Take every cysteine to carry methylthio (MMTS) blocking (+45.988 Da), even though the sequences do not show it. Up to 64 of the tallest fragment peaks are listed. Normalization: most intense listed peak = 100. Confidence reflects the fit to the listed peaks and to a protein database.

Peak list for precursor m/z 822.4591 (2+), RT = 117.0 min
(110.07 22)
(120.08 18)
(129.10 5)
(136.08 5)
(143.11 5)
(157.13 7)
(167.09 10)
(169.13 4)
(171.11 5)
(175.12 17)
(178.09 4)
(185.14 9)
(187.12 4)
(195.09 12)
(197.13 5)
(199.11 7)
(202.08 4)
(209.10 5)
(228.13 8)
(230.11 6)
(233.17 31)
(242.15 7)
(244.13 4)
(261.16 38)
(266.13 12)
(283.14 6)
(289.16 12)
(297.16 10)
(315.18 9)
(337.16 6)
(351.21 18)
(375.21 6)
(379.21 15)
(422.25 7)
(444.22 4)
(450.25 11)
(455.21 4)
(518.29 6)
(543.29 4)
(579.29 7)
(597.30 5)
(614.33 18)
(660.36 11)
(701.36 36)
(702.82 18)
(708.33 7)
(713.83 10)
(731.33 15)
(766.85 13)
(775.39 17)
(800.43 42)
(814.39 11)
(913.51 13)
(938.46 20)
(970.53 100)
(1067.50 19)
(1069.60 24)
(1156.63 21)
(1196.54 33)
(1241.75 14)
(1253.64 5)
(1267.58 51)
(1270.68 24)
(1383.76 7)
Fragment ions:
m/z 970.53: y9
m/z 800.43: y7
m/z 261.16: b2
m/z 701.36: y6
m/z 233.17: a2
m/z 1069.60: y10
m/z 1270.68: y12
m/z 1156.63: y11
m/z 120.08: F immonium
m/z 614.33: y5
m/z 175.12: y1
m/z 913.51: y8
m/z 289.16: y2
m/z 228.13: int IN
m/z 1383.76: y13
m/z 197.13: int PV
m/z 171.11: int GI
m/z 1253.64: y12-NH3
m/z 597.30: y5-NH3
m/z 202.08: int NS
m/z 244.13: int SVG
Candidate peptides: {"LFINSVGIVSPVENR": "99%"}
Elemental formula: C74H122N20O22
Error: -0.4 ppm
Share of listed intensity explained: 48%
Species: Gallus gallus
Measured neutral mass: 1642.904 Da
Probable co-eluting peptide: IAGHAEEYGAETLER, charge 2, m/z 823.40; its peaks: b3 242.15, b4 379.21, b5 450.25, y4 518.29, b6 579.29, b7 708.33, y7 775.39, y8 938.46, y9 1067.50, y10 1196.54, y11 1267.58

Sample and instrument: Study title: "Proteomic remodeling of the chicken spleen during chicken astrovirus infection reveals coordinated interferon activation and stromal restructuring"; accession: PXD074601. The sample was taken from Gallus gallus. Sample details: strain: specific-pathogen-free White Leghorn; material: spleen; time: 4 days post-infection. Enzymatic digestion was performed using trypsin. Which instrument? Q Exactive.